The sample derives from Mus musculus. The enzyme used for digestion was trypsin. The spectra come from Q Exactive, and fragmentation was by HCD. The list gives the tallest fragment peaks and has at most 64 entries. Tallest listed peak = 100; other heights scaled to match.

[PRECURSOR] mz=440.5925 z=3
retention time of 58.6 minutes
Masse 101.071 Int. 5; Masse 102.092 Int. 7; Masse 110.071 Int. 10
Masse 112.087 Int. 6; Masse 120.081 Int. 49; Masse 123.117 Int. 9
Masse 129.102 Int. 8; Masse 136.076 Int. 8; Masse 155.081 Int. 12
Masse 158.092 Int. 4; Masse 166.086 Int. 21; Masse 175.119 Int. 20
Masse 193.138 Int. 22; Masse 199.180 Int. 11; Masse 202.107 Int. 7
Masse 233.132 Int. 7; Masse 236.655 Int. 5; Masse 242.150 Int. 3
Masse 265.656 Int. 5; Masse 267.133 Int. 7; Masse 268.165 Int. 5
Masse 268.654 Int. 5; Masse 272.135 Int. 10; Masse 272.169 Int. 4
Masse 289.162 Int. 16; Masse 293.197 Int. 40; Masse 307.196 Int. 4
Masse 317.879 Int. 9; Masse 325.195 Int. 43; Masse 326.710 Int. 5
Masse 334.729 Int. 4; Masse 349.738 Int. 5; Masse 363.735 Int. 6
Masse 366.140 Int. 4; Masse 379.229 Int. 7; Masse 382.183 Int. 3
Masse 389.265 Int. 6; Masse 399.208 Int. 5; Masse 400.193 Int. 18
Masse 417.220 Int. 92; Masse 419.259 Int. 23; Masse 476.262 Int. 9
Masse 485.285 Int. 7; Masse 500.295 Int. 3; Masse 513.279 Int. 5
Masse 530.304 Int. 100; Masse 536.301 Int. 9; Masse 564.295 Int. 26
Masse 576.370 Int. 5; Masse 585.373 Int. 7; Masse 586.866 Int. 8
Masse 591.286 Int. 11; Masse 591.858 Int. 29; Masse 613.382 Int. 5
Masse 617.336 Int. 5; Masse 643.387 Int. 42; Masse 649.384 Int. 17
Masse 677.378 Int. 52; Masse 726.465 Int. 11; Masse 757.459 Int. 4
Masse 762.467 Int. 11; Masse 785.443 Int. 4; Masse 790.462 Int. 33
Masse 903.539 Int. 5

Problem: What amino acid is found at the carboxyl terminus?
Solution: Arginine (R).

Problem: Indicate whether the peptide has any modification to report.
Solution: Yes. What should be reported: oxidation on M1.

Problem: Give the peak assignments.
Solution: 175.119 (y1+ +R), 289.162 (y2+ +N), 530.304 (y4+ +IQ), 265.656 (y4++), 643.387 (y5+ +L), 586.866 (y9++), 564.295 (b4+), 677.378 (b5+ +I), 790.462 (b6+ +L), 903.539 (b7+ +I), 158.092 (y1-NH3+), 272.135 (y2-NH3+), 399.208 (y3-H2O+), 400.193 (y3-NH3+), 513.279 (y4-NH3+), 500.295 (b4-CH4SO+), 613.382 (b5-CH4SO+), 726.465 (b6-CH4SO+), 233.132 (a2+), 536.301 (a4+), 649.384 (a5+), 762.467 (a6+), 419.259 (parent-CH4SO+++), 242.150 (IQ internal), 101.071 (imm Q), 112.087 (imm R-NH3), 120.081 (imm F)

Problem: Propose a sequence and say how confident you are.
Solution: M[+15.9949]IRFILIQNR (high, 99%)

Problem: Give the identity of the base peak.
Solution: m/z 530.304 is assigned as y4+, that is, the last 4 residues (IQNR), charge 1+.